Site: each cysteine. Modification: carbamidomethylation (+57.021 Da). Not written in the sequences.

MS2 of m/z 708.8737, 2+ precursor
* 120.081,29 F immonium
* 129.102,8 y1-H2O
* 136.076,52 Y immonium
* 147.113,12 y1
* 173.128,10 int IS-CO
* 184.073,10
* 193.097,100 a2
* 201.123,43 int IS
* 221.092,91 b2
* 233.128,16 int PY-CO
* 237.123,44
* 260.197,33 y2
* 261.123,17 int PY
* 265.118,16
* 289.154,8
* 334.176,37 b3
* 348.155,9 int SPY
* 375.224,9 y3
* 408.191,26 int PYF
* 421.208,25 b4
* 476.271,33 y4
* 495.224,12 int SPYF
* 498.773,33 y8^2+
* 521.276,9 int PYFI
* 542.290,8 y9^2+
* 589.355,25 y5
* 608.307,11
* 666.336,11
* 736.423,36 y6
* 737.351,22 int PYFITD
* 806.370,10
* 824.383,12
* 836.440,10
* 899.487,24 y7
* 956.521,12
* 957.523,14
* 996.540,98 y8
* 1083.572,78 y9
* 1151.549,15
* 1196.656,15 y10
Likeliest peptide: GYISPYFITDLK, 99%
PTMs: none
Formula: C69H101N13O19
Error: -0.6 ppm
Intensity explained: 84%
Bond coverage: 10 of 11
Organism: Phaffia rhodozyma

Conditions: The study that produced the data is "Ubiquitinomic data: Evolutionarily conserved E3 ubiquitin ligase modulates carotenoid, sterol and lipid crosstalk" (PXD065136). The sample was sourced from Phaffia rhodozyma. The study asks how the E3 ubiquitin ligase PTR1 regulates carotenoid, sterol and lipid metabolism in the astaxanthin-producing yeast Xanthophyllomyces dendrorhous. Ubiquitinated peptides from wild-type strain CBS 6938 cells were compared with those from a PTR1-disrupted mutant. Sample conditions: strain: CBS 6938; genotype: wild type; material: cells; time: 12 h culture; extract: K-ε-GG ubiquitin remnant peptide enrichment. Peptides were generated by digestion with trypsin. Tandem mass spectra were obtained on Q Exactive HF-X by means of HCD fragmentation.